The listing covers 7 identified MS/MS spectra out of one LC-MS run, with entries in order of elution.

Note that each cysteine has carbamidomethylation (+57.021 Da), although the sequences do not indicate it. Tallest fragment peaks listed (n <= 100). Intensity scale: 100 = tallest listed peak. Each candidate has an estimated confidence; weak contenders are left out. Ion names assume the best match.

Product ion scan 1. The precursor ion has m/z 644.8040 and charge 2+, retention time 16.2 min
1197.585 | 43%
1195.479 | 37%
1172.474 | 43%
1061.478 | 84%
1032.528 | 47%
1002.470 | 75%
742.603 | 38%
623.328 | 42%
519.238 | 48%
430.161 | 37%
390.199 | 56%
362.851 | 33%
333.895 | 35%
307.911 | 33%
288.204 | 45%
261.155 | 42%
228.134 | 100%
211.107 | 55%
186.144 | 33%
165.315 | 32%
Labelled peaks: 211.107 b2-NH3+; 228.134 b2+; 261.155 y2+; 390.199 y3+; 519.238 y4+; 1061.478 y9+
Proposed peptide: VQNADEIEENK
Match probability: 90%
Monoisotopic mass: 1287.5943 Da
Mass error: -0.6 ppm
Backbone bonds with an ion: 4 of 10
Order taken from the database: V1-Q2, N3-I7, N10-K11

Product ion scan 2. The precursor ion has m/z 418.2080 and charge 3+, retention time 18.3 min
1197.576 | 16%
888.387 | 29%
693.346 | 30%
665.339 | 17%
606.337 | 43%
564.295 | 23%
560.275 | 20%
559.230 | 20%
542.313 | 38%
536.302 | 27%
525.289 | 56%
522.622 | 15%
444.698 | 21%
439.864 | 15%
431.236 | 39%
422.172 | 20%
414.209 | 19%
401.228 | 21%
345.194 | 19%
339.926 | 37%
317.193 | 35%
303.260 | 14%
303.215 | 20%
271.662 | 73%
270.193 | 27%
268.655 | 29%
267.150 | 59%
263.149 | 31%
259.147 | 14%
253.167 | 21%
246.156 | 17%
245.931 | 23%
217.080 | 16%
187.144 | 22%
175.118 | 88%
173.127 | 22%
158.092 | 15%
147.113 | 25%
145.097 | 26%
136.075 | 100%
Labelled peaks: 136.075 Y immonium; 158.092 y1-NH3+; 175.118 y1+; 246.156 y2+; 253.167 b2-NH3+; 270.193 b2+; 317.193 y3+; 401.228 b3+; 414.209 y4-NH3+; 431.236 y4+; 536.302 a4+; 560.275 y5+; 564.295 b4+
Proposed peptide: IRMYEENAAR
Match probability: 99%
Monoisotopic mass: 1251.6030 Da
Mass error: -0.7 ppm
Backbone bonds with an ion: 8 of 9
Order taken from the database: I1-R2

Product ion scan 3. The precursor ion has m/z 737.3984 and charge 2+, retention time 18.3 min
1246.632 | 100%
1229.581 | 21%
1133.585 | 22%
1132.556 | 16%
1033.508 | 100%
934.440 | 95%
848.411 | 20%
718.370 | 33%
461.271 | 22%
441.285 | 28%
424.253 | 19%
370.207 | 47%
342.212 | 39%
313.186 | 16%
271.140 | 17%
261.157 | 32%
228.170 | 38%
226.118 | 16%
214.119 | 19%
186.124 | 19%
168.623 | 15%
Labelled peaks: 186.124 NV-CO internal; 214.119 NV internal; 228.170 b2+; 261.157 y2+; 313.186 NVV internal; 342.212 b3+; 370.207 b7-NH3++; 424.253 b4-NH3+; 441.285 b4+; 461.271 y4+; 718.370 y6+; 934.440 y8+; 1033.508 y9+; 1229.581 y11-NH3+; 1246.632 y11+
Proposed peptide: VKNVVSEEQSINK
Match probability: 99%
Monoisotopic mass: 1472.7835 Da
Mass error: -0.8 ppm
Backbone bonds with an ion: 7 of 12
Order taken from the database: V1-K2, S6-E7, E8-Q9, S10-I11, N12-K13

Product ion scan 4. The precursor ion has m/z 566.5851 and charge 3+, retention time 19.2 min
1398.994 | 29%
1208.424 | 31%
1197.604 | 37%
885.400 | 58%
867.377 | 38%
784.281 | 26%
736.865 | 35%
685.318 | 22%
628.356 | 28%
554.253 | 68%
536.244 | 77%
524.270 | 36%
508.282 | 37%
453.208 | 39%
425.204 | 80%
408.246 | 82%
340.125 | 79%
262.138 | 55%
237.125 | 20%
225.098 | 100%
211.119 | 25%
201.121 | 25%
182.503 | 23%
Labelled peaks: 225.098 b2+; 262.138 y2+; 340.125 b3+; 425.204 y3+; 453.208 b4+; 524.270 y4+; 536.244 b5-H2O+; 554.253 b5+; 867.377 y7+
Proposed peptide: SHDITYNNNDVYDK
Match probability: 99%
Monoisotopic mass: 1696.7329 Da
Mass error: +0.3 ppm
Backbone bonds with an ion: 8 of 13
Order taken from the database: S1-H2, Y6-N7, N8-D10, D13-K14

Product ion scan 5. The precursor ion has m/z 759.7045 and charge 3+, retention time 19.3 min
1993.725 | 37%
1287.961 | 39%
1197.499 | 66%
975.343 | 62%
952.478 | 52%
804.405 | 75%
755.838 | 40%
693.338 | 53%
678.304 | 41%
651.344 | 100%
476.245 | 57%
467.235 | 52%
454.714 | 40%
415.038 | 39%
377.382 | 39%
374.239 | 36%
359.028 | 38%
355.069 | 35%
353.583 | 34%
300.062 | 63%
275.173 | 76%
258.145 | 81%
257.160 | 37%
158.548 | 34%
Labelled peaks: 257.160 y2-H2O+; 258.145 y2-NH3+; 275.173 y2+; 374.239 y3+; 467.235 b7-H2O++; 476.245 b7++; 651.344 y5+; 755.838 b13-NH3++; 804.405 b6+
Proposed peptide: QRYNNKFSSSNNSVYNVQK
Match probability: 90%
Monoisotopic mass: 2276.0934 Da
Mass error: -0.8 ppm
Backbone bonds with an ion: 5 of 18
Order taken from the database: Q1-K6, S8-V14, Y15-N16, Q18-K19

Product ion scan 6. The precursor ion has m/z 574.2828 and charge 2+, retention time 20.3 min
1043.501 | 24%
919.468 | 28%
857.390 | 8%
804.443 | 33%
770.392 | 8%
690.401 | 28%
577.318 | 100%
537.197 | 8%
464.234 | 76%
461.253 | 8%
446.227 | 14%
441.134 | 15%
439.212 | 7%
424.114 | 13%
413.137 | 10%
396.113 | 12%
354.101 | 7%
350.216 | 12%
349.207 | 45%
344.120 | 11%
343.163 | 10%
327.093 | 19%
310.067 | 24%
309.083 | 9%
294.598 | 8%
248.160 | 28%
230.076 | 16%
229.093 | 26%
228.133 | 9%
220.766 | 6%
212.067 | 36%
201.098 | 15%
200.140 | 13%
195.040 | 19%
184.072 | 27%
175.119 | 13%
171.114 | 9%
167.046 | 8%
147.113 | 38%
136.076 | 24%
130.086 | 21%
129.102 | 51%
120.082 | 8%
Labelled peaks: 129.102 y1-H2O+; 130.086 y1-NH3+; 147.113 y1+; 200.140 NI-CO internal; 201.098 a2+; 212.067 b2-NH3+; 228.133 NI internal; 229.093 b2+; 230.076 ND internal; 248.160 y2+; 327.093 b3-NH3+; 343.163 DNI internal; 344.120 b3+; 349.207 y3+; 441.134 b4-NH3+; 446.227 y4-H2O+; 464.234 y4+; 577.318 y5+; 690.401 y6+; 804.443 y7+; 919.468 y8+
Proposed peptide: NNDNIIDTTK
Match probability: 99%
Monoisotopic mass: 1146.5517 Da
Mass error: -0.6 ppm
Backbone bonds with an ion: 8 of 9
Order taken from the database: none

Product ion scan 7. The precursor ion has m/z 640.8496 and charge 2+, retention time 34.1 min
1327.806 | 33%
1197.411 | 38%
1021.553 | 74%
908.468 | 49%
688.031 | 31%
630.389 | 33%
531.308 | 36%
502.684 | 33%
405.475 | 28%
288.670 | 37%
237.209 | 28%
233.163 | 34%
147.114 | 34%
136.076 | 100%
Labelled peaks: 136.076 Y immonium; 147.114 y1+; 531.308 y5+; 630.389 y6+; 908.468 y8+; 1021.553 y9+
Proposed peptide: MKLYDVLGVDK
Match probability: 99%
Monoisotopic mass: 1279.6846 Da
Mass error: +0.0 ppm
Backbone bonds with an ion: 5 of 10
Order taken from the database: M1-K2, Y4-D5, L7-D10

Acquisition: BioID proximity labelling in gametocytes, streptavidin enrichment of biotinylated proteins, then LC-MS/MS proteomics. Sample conditions: organism: Plasmodium falciparum. Digestion enzyme: trypsin. Fragmentation technique: HCD.